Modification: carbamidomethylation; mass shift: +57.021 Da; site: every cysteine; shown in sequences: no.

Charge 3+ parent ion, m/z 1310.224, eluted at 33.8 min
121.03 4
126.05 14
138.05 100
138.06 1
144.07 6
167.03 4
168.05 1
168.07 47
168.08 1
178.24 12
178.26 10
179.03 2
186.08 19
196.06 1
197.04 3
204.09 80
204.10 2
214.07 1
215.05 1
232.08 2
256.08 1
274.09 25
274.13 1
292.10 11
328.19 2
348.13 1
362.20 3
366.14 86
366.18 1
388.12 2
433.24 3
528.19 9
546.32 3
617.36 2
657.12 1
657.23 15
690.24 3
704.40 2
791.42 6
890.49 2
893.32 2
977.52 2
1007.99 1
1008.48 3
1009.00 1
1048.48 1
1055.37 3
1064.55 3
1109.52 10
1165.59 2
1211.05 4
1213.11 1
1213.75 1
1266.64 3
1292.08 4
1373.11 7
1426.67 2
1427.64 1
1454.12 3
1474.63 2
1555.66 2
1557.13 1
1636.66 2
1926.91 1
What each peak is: 362.20 [y3 +NTK] | 433.24 [y4 +A] | 546.32 [y5 +L] | 617.36 [y6 +A] | 704.40 [y7 +S] | 791.42 [y8 +S] | 890.49 [y9 +V] | 977.52 [y10 +S] | 1064.55 [y11 +S] | 1165.59 [y12 +T] | 1266.64 [y13 +T] | 1426.67 [y14 +C] | 328.19 [b3 +VID] | 138.05 [HexNAc fragment oxonium] | 144.07 [HexNAc fragment oxonium] | 168.07 [HexNAc-2H2O oxonium] | 186.08 [HexNAc-H2O oxonium] | 204.09 [HexNAc oxonium] | 274.09 [NeuAc-H2O oxonium] | 292.10 [NeuAc oxonium] | 366.14 [HexHexNAc oxonium] | 528.19 [Hex2HexNAc oxonium] | 657.23 [HexHexNAcNeuAc oxonium] | 1007.99 [Y0++] | 1109.52 [Y1++] | 1211.05 [Y2++] | 1292.08 [Y3++] | 1373.11 [Y4++] | 1454.12 [Y5++] | 1008.48 [Y0++ iso1]
Interpretation: VIDFN[Glycan:HexNAc4Hex5NeuAc1]CTTSSVSSALANTK
Probability: 90%
Chemical formula: C157H258N28O85S; Bonds covered: 13 of 18; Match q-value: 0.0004; Taxon: Homo sapiens; Neutral mass: 3927.650 Da; Order taken from the database: V1-D3, F4-N5, N17-K19

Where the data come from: The sample originates from Homo sapiens. Sample conditions: material: blood plasma, purified IgG; clinical group: prostate carcinoma; extract: HILIC N-glycopeptide enrichment. The peptides come from proteins digested with trypsin. Measured on Orbitrap Fusion Lumos (HCD).